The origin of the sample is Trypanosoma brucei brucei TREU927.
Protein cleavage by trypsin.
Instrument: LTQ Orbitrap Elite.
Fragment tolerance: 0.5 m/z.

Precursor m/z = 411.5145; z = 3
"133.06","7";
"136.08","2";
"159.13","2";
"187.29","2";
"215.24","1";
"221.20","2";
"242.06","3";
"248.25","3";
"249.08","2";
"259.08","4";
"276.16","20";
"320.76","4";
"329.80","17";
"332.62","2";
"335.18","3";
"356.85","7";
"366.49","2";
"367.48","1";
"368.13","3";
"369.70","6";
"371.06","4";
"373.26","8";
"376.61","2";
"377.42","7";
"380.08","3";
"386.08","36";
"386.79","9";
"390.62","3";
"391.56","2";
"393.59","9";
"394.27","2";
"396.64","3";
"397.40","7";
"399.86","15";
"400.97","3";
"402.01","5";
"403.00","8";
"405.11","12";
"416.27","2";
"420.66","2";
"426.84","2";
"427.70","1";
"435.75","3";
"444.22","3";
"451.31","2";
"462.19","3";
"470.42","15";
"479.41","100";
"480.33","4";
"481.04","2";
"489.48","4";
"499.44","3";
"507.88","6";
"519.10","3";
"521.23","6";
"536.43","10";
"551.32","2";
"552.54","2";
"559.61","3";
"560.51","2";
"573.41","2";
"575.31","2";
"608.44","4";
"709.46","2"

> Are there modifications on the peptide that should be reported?
Yes, specifically carbamidomethylation on C2 and carbamidomethylation on C8.

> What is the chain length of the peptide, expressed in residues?
A total of 9 residues.

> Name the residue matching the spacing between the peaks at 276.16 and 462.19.
Difference 186.03, in line with tryptophan (W) (residue mass 186.08).

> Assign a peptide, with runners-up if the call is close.
DC[Carbamidomethyl]WLHSVC[Carbamidomethyl]R, secure

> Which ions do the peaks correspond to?
276.16 b2 | 329.80 y5++ | 335.18 y2 | 386.08 y6++ | 462.19 b3 | 470.42 y7-H2O++ | 479.41 y7++ | 521.23 y4

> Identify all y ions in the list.
y2, y4, y5, y6 and y7.

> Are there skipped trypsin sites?
There are none.

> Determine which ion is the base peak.
It is y7++ at m/z 479.41: the last 7 residues (WLHSVCR), charge 2+.

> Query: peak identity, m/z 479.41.
Assignment for m/z 479.41: y7++, i.e. the last 7 residues (WLHSVCR), charge 2+.